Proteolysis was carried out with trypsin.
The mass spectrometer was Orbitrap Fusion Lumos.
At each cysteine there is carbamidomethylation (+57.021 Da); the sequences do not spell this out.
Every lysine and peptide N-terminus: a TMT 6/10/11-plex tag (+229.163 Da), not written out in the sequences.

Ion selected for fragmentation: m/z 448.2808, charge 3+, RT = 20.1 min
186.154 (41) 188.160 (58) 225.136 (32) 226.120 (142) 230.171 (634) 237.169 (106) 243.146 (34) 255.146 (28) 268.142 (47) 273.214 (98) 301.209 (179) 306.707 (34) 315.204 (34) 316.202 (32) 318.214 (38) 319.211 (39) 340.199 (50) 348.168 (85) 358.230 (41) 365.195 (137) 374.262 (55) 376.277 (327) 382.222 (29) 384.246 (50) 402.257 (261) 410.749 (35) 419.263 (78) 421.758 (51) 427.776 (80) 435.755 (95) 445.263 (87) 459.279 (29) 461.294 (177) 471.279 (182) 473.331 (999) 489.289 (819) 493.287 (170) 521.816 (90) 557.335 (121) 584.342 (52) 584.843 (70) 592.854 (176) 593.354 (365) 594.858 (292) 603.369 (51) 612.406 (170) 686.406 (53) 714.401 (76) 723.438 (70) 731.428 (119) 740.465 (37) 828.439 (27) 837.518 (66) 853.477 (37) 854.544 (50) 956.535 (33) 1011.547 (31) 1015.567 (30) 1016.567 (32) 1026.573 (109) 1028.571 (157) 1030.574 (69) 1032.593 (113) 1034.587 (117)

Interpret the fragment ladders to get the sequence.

A precursor at m/z 448.2808 with charge 3+ means a neutral mass of 1341.821 Da.

y series (read from the C-terminus; start 19.018, water plus a proton):
y1 376.277: +357.259 = K(+229.16)
y2 473.331: +97.054 = P
y(n) 854.544: +381.213 = an unresolved gap
From the last y ion to the whole peptide (MH+): 488.28 = an unresolved gap

b series (read from the N-terminus; start 1.007, a proton):
b1 301.209: +300.202 = A with the terminal +229.16
b2 402.257: +101.048 = T
b3 489.289: +87.032 = S
b5 714.401: +225.112 = a gap that may be P + Q (this step gives no order)
From the last b ion to the whole peptide (MH+, less water): 610.42 = an unresolved gap

The complement of y 473.331 lies 156.10 from b 714.401: R

Sequence with mass gaps: ATS{225.112}RPK.

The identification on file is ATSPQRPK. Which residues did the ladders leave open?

Gap 225.112 -> PQ (225.111)
Peptide mass: 1341.813 Da (calculated).

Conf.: firm
Fragment assignments: 473.331 [y2] | 489.289 [b3] | 230.171 [tag ion] | 376.277 [y1] | 402.257 [b2] | 471.279 [b3-H2O] | 301.209 [b1] | 461.294 [a3] | 612.406 [y3-NH3] | 226.120 [int PQ] | 237.169 [y2 2+] | 273.214 [a1] | 435.755 [b6 2+] | 521.816 [y7 2+] | 427.776 [y5 2+] | 419.263 [y5-NH3 2+] | 714.401 [b5] | 837.518 [y5-NH3] | 374.262 [a2] | 686.406 [a5] | 854.544 [y5] | 384.246 [b2-H2O] | 740.465 [y4-NH3] | 853.477 [b6-NH3] | 306.707 [y3-NH3 2+] | 382.222 [int PQR]